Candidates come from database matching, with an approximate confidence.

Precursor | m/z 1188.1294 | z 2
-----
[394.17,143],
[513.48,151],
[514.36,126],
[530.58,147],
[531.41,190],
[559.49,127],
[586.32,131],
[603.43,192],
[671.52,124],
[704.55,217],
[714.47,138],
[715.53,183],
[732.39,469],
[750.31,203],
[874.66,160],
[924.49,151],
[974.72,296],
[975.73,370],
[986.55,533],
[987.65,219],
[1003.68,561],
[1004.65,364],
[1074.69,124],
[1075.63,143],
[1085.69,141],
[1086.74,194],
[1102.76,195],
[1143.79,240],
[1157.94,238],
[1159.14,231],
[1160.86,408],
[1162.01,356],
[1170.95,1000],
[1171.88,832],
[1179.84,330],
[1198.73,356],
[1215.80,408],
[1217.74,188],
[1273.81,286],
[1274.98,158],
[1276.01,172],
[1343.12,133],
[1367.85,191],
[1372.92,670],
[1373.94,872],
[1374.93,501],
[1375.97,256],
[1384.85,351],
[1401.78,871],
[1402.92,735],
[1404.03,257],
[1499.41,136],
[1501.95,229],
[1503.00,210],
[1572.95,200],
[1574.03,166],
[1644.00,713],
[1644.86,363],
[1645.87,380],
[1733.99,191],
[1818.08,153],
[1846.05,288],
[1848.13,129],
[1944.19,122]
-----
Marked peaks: 530.58 y4, 974.72 y8, 1160.86 y9, 1273.81 y10, 1372.92 y11, 1501.95 y12, 1572.95 y13, 1644.00 y14, 1944.19 y17, 603.43 b5, 732.39 b6, 874.66 b8, 1003.68 b9, 1102.76 b10, 1215.80 b11, 1401.78 b12, 1846.05 b16, 513.48 y4-NH3, 1143.79 y9-NH3, 586.32 b5-NH3, 715.53 b6-NH3, 986.55 b9-NH3, 1085.69 b10-NH3, 1198.73 b11-NH3, 704.55 a6, 1074.69 a10, 1818.08 a16, 714.47 b6-H2O or y6, 987.65 b9-NH3 isotope, 1004.65 b9 isotope, 1162.01 y9 isotope, 1274.98 y10 isotope, 1402.92 b12 isotope, 1503.00 y12 isotope, 1574.03 y13 isotope, 1644.86 y14 isotope
Interpretation: RQFGNEAAEVIWPYALLLER (confidence 0.99)
Formula: C110H167N29O30
Calculated monoisotopic mass: 2374.2434 Da
Matched intensity: 58%
Cleavages seen: 10 of 19
Source protein: Uncharacterized protein (Tb10.6k15.3290, Q38AM5)
Location: 98-117
Organism: Trypanosoma brucei

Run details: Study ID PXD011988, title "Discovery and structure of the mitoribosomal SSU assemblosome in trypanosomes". Organism: Trypanosoma brucei brucei TREU927. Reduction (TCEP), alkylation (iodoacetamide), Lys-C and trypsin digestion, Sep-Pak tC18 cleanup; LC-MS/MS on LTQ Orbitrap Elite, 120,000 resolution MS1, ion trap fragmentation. Sample details: strain: TREU927; material: affinity-purified mitoribosomal small subunit assembly intermediate. The digestion used trypsin. The instrument used was LTQ Orbitrap Elite. Expect fragment mass errors of up to 0.5 m/z.